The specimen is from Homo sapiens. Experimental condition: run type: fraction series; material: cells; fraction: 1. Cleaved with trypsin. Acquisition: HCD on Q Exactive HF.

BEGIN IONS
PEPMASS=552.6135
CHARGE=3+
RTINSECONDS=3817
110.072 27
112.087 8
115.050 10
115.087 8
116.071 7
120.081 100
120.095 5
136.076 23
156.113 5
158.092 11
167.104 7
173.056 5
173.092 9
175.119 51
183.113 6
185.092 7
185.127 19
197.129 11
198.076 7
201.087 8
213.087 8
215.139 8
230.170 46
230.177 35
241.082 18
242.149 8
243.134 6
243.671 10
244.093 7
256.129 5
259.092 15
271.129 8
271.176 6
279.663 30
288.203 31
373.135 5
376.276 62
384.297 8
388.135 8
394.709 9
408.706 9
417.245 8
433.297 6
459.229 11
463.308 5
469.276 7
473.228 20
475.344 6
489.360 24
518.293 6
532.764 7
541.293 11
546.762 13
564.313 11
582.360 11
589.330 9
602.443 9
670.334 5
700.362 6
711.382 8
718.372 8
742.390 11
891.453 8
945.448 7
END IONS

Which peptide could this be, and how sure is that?
(tmt)-RGDEEEFFEIR
Match probability: 0.99
Also possible: n/a

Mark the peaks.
{"112.087": "immonium R-NH3", "120.081": "immonium F", "158.092": "y_1-NH3", "175.119": "y_1", "230.170": "tag ion", "271.176": "y_2-NH3", "279.663": "b_3++", "288.203": "y_2", "388.135": "int EEE", "408.706": "b_5++", "417.245": "y_3", "473.228": "b_6++", "541.293": "b_3-NH3", "546.762": "b_7++", "564.313": "y_4", "670.334": "b_4-NH3", "711.382": "y_5", "945.448": "b_6"}

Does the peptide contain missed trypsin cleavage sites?
1, after R1.

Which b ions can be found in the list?
b3, b5, b6 and b7.